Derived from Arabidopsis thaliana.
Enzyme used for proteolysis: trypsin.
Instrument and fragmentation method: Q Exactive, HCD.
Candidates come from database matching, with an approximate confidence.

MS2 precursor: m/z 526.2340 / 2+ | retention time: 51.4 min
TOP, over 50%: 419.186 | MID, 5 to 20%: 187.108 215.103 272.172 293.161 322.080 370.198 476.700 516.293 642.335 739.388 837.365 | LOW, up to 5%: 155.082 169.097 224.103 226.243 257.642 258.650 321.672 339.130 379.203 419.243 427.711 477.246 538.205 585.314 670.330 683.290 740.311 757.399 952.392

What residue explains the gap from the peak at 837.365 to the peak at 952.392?
For a gap of 115.027, the match is aspartate (D), with residue mass 115.027.

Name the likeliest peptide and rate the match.
VDPGS(ph)PFPR
Match confidence: 99%
Alternatives: none

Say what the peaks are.
419.186 y7^2, 370.198 y7-H3PO4^2, 516.293 y4, 837.365 y7, 739.388 y7-H3PO4, 215.103 b2, 293.161 y5-H3PO4^2, 187.108 a2, 322.080 PGS(ph) internal, 476.700 y8^2, 642.335 y6-H3PO4, 272.172 y2, 740.311 y6, 585.314 y5-H3PO4, 155.082 PG internal, 427.711 y8-H3PO4^2, 258.650 y4^2, 952.392 y8, 419.243 y3, 683.290 y5, 321.672 y6-H3PO4^2, 477.246 parent-H3PO4^2

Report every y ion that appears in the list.
y2, y3, y4, y5, y6, y7 and y8.

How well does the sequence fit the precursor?
Computed m/z 526.2341, giving -0.1 ppm error.

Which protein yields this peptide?
Ammonium transporter 1 member 3 (AMT1-3, Q9SQH9), residues 483 to 491; the same sequence is also encoded elsewhere (other genes: 1).

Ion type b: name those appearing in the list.
b2.